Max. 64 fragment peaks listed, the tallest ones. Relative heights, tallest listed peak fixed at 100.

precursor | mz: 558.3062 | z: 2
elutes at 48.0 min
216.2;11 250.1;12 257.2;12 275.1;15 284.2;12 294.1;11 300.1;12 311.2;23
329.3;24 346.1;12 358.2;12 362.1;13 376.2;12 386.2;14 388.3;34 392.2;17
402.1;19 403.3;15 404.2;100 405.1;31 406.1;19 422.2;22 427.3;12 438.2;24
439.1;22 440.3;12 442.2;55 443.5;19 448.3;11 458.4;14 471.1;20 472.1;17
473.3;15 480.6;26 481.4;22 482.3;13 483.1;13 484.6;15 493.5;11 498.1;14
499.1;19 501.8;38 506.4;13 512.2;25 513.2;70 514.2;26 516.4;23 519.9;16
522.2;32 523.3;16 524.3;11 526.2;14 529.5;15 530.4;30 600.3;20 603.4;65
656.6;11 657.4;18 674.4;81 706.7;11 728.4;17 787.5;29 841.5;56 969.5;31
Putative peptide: [+42.0106]-ASQLASQLQK
Match confidence: firm
Elemental formula: C47H82N14O17
Calculated monoisotopic mass: 1114.5982 Da
Mass error: -0.3 ppm
Explained intensity: 43%
Protein: HEAT repeat-containing protein 1 (TCDM_07148, V5BF86)
Location: 2-11
Measured neutral mass: 1114.598 Da
Assignments: y2-H2O = 257.2, y2 = 275.1, b3-H2O = 311.2, b3 = 329.3, y3 = 388.3, b4 = 442.2, y8++ = 458.4, y9++ = 501.8, b5 = 513.2, b5 13C = 514.2, y4 = 516.4, b6 = 600.3, y5 = 603.4, y6 = 674.4, b7 = 728.4, y7 = 787.5, b8 = 841.5, b9 = 969.5

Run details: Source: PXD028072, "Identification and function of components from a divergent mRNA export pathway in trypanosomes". The sample was sourced from Trypanosoma cruzi Dm28c. Experimental condition: strain: Dm28c; treatment: pull-down bait TceIF4AIII. Digestion was done with trypsin. Tandem mass spectra were obtained on LTQ Orbitrap XL ETD. Fragments were measured at unit resolution, so match them within 0.5 m/z.